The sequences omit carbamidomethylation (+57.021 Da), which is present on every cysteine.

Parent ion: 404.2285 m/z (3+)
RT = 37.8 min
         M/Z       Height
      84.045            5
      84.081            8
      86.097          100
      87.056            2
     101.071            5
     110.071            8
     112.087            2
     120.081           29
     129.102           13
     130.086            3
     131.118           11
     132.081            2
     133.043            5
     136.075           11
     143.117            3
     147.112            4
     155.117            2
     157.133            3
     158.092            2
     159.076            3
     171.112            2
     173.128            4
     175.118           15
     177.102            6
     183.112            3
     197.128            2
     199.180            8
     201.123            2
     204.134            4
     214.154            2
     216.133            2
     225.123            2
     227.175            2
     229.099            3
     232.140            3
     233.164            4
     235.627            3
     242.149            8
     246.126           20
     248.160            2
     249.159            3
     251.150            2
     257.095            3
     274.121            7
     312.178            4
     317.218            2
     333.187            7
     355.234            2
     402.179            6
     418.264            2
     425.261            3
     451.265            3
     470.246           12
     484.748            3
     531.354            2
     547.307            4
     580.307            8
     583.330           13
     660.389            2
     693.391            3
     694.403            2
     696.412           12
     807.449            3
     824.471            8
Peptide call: ICLQILHTGR, 0.99
Modified residues: only the fixed ones | Elemental formula: C52H91N17O14S | Monoisotopic mass: 1209.6652 Da | Bonds covered: 8 of 9 | Precursor neutral mass: 1209.664 Da | Order not fixed by the main ion series: I1-C2
Ion assignments:
175.118,y1
232.140,y2
333.187,y3
470.246,y4
235.627,y4^2+
583.330,y5
696.412,y6
824.471,y7
274.121,b2
158.092,y1-NH3
807.449,y7-NH3
246.126,a2
159.076,int. TG
199.180,int. IL-CO
214.154,int. LQ-CO
227.175,int. IL
242.149,int. LQ
251.150,int. LH
355.234,int. LQI
402.179,int. CLQ
84.045,immonium Q-NH3
86.097,immonium L/I
101.071,immonium Q
110.071,immonium H
112.087,immonium R-NH3
133.043,immonium C(cam)

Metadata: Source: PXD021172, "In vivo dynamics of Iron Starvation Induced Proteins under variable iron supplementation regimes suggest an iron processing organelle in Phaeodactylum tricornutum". The analysed material came from Phaeodactylum tricornutum. Experimental condition: material: cells. Protein cleavage by trypsin. Mass spectrometer used: Q Exactive Plus.